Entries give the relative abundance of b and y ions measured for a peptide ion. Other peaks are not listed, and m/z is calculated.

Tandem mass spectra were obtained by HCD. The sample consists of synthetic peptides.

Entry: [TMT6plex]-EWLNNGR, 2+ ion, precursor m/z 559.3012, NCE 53
175.119 35 y1
232.140 12 y2
346.183 6 y3
359.213 100 b1
460.226 6 y4
545.292 33 b2
573.310 4 y5
658.376 5 b3
759.390 3 y6
772.419 2 b4

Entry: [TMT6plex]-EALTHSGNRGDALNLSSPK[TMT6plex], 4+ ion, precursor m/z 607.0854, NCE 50
237.168 32 y2++
359.213 49 b1
376.276 100 y1
391.224 6 b5++
430.250 67 b2
434.740 5 b6++
456.567 10 b11+++
463.251 2 b7++
473.328 98 y2
480.246 2 b12+++
520.272 4 b8++
543.334 52 b3
560.361 19 y3
598.323 5 b9++
626.833 2 b10++
644.382 42 b4
647.393 19 y4
684.347 81 b11++
719.865 13 b12++
760.477 2 y5
776.407 6 b13++
781.441 7 b5
833.429 7 b14++
925.494 1 b7
1039.537 3 b8
1367.687 4 b11

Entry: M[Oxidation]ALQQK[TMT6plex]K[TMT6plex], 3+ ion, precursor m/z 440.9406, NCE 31
219.080 26 b2
332.164 16 b3
367.270 29 y2++
376.276 27 y1
431.300 61 y3++
495.329 100 y4++
551.871 82 y5++
587.390 28 y6++

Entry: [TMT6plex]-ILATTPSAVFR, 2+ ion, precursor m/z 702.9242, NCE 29
175.119 28 y1
322.187 5 y2
343.254 88 b1
421.256 1 y3
456.338 48 b2
527.375 32 b3
628.423 14 b4
676.378 23 y6
729.471 35 b5
777.425 13 y7
878.473 32 y8
913.556 5 b7
949.510 52 y9
984.593 14 b8
1062.594 100 y10
1083.661 21 b9
1230.729 15 b10

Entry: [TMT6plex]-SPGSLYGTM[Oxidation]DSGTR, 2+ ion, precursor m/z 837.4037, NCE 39
175.119 19 y1
276.167 2 y2
317.202 67 b1
333.188 7 y3
420.220 100 y4
471.276 5 b3
535.247 7 y5
558.308 17 b4
671.393 20 b5
834.456 11 b6
840.352 1 y8
891.477 6 b7
992.525 5 b8
1003.415 1 y9
1139.560 3 b9
1357.605 2 y13